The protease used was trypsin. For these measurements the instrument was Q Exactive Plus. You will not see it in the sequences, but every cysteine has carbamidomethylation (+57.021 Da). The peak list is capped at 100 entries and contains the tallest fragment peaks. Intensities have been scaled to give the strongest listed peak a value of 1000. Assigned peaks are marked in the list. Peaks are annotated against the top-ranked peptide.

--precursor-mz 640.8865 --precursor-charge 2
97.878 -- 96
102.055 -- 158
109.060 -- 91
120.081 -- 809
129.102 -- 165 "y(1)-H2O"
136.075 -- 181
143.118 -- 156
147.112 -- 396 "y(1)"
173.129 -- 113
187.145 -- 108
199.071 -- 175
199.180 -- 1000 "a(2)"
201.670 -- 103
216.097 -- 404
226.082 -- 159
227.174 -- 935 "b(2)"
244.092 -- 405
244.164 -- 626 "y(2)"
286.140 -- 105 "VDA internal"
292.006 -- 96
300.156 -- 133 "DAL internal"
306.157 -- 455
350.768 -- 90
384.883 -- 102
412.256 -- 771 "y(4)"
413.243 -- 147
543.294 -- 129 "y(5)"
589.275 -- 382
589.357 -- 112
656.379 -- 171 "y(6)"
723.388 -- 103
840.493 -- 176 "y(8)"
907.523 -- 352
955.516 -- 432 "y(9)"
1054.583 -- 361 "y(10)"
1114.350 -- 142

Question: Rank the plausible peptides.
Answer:
- LLVDALLMPAPK (prob. 0.99)

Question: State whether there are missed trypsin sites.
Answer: Zero missed sites.

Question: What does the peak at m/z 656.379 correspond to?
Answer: The peak at m/z 656.379 is y(6): the last 6 residues (LMPAPK), charge 1+.

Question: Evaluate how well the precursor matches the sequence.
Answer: The deviation from the calculated m/z of 640.8860 is +0.8 ppm.

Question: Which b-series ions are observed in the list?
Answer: b2.